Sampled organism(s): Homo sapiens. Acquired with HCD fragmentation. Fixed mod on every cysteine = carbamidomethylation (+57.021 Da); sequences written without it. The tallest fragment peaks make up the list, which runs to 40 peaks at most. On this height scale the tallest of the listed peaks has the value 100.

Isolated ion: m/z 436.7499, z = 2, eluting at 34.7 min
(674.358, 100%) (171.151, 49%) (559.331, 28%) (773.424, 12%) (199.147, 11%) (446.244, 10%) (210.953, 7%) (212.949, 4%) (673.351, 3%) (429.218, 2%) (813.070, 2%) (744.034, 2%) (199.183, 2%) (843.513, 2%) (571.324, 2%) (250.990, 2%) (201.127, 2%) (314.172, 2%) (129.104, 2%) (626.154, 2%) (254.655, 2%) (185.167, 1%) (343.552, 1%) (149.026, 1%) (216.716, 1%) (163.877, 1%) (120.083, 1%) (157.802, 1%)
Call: VVDIDRR - 70%
Observed mass: 871.485 Da
Assigned peaks: 674.36 y(5), 171.15 a(2), 559.33 y(4), 773.42 y(6), 199.15 b(2), 446.24 y(3), 429.22 y(3)-NH3, 314.17 b(3)